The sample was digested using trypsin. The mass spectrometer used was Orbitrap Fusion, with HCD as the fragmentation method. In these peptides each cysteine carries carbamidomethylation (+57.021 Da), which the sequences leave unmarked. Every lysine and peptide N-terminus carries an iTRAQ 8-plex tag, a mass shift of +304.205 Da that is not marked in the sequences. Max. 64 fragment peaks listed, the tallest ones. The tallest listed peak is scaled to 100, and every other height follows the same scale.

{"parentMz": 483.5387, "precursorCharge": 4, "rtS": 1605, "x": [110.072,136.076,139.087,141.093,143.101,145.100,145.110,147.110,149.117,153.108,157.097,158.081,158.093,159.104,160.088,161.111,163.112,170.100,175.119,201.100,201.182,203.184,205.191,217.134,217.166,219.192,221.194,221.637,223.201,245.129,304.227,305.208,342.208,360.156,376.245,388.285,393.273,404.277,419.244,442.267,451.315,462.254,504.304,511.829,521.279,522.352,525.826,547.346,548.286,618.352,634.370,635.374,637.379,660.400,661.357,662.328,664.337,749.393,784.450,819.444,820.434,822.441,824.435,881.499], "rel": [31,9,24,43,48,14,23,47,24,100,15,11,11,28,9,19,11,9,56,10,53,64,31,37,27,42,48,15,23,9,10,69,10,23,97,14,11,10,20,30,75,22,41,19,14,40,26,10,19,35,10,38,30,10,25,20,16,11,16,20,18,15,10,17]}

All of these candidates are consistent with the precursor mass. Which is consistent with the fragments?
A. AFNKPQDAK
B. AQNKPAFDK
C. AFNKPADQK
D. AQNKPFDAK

Answer D: AQNKPFDAK.

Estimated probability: 99%
Peak annotations: 305.208: intact tag, 360.156: internal-PFD, 376.245: b(1), 451.315: y(1), 504.304: b(2), 522.352: y(2), 525.826: b(4)^2+, 618.352: b(3), 637.379: y(3), 784.450: y(4), 881.499: y(5)